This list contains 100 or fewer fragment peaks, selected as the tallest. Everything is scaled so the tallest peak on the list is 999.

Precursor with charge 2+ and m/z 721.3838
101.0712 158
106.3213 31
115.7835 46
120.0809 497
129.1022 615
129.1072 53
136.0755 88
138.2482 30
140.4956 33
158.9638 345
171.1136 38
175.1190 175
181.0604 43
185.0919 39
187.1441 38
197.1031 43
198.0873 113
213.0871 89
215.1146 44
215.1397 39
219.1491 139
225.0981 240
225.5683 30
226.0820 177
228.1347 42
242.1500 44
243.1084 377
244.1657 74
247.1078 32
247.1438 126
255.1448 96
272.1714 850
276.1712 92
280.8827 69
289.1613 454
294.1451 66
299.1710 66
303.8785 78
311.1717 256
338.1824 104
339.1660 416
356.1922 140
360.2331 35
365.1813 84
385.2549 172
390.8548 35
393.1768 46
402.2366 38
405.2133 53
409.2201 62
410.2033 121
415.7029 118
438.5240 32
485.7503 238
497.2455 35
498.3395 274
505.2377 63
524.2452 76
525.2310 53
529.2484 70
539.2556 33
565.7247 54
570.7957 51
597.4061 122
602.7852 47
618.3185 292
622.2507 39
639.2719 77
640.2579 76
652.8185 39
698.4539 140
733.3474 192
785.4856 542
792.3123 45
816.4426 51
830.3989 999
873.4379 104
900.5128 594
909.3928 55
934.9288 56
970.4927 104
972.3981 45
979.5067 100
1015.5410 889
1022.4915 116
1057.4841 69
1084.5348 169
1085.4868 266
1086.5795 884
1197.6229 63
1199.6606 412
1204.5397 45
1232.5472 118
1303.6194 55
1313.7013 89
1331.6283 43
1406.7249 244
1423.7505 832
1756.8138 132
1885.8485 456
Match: QNLADDSTVLIPR
Est. probability: 99%
Cleavages seen: 12 of 12 | Protein: ABC-1 domain-containing protein (NVIE_027970, A0A060HKN0) | Location: 236-248 | Organism: Nitrososphaera viennensis | Residues whose order the peaks leave open: none
Marked peaks: {"y9": 1015.5410, "y10": 1086.5795, "y2": 272.1714, "y8": 900.5128, "y7": 785.4856, "b3-NH3": 339.1660, "y11": 1199.6606, "b2": 243.1084, "y4": 498.3395, "b2-H2O": 225.0981, "b2-NH3": 226.0820, "y1": 175.1190, "y3": 385.2549, "a1": 101.0712, "b3": 356.1922, "y6": 698.4539, "y5": 597.4061, "b4-NH3": 410.2033, "b3-H2O": 338.1824, "y2-NH3": 255.1448, "y12": 1313.7013, "b6-H2O": 639.2719, "b6-NH3": 640.2579, "b5-H2O": 524.2452, "internal-NLA": 299.1710, "b4-H2O": 409.2201, "b5-NH3": 525.2310, "a2": 215.1146, "internal-NL": 228.1347}

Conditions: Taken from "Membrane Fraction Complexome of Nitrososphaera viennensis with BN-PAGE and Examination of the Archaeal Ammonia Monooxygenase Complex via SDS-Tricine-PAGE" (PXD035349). Material from Nitrososphaera viennensis EN76 was analysed. Membrane fractions were isolated by ultracentrifugation, solubilised with DDM and separated by 3-12% BN-PAGE or 15% SDS-Tricine-PAGE. Gel bands were reduced, alkylated and digested with trypsin, chymotrypsin or GluC, then desalted on C18 StageTips. Analysis by nanoLC-MS/MS on a Q Exactive HF-X with HCD. The sample: strain: EN76; material: membrane fraction; medium: freshwater medium with ammonium chloride and pyruvate; setting: continuous bioreactor culture; extract: n-dodecyl-beta-D-maltoside solubilised membrane proteins, gel bands. Cleaved with trypsin. These are deconvoluted peaks, so an ion of higher charge, the precursor included, can appear at its 1+ m/z.